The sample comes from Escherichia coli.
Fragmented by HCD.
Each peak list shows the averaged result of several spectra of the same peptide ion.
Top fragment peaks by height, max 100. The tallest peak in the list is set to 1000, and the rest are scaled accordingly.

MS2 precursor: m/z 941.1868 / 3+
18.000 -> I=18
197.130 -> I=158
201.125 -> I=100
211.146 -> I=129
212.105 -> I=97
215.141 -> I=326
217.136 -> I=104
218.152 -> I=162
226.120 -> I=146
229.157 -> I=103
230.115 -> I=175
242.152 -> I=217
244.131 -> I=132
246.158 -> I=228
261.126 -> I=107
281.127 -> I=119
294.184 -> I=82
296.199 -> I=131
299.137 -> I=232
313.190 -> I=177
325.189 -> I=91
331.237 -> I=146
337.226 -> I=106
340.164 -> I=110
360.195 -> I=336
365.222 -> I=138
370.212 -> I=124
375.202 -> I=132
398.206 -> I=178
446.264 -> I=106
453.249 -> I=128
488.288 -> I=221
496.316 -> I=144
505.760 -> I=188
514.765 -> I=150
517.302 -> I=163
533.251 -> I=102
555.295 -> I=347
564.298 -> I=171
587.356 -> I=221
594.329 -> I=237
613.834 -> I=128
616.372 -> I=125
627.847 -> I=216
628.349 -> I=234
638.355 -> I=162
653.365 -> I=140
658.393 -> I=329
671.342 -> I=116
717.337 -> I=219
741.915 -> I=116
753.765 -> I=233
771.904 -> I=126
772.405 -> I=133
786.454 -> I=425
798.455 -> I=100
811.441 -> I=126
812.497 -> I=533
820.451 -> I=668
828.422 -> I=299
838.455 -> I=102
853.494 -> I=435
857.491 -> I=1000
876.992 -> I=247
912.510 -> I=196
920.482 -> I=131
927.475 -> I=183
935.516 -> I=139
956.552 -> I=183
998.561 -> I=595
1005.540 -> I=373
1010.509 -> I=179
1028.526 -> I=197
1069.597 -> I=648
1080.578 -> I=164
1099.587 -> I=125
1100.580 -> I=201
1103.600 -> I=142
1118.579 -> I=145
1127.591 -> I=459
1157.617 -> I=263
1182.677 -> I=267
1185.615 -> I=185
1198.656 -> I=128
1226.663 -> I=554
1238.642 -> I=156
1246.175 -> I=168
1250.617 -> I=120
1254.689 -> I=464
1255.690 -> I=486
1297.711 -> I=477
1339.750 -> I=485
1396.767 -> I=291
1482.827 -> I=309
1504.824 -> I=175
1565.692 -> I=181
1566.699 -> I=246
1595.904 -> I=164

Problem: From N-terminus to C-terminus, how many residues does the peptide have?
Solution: Length: 27 residues.

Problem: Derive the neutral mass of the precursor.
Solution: The calculation (m/z − 1.00728) × 3 returns 2820.539 Da.

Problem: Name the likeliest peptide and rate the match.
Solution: FRDNPSPLTVVLGKDIAGEPVVADLAK - 99%

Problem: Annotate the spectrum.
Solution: 820.451 b15²⁺, 1069.597 y11, 998.561 y10, 1226.663 b11, 812.497 y8, 1339.750 b12, 1297.711 y13, 1127.591 b10, 1005.540 b19²⁺, 555.295 b10-H2O²⁺, 215.141 int LT, 1482.827 y15, 1396.767 b13, 1182.677 y12, 876.992 b16²⁺, 299.137 int NPS, 717.337 b6, 242.152 int IAG, 1028.526 b9, 912.510 b17²⁺, 505.760 b9-H2O²⁺, 927.475 b8, 1010.509 b9-H2O, 564.298 b10²⁺, 1246.175 b24²⁺, 1595.904 y16, 517.302 y5, 218.152 y2, 197.130 int PV, 514.765 b9²⁺, 331.237 y3, 1103.600 b21²⁺, 935.516 parent-NH3³⁺, 244.131 int KD, 296.199 int PVV, 211.146 int PL, 613.834 b11²⁺, 1198.656 a11, 811.441 b15-H2O²⁺, 1099.587 a10, 616.372 y6, 281.127 int NPS-H2O, 741.915 y15²⁺, 446.264 y4, 533.251 b4, 201.125 y2-NH3, 798.455 y16²⁺, 212.105 int NP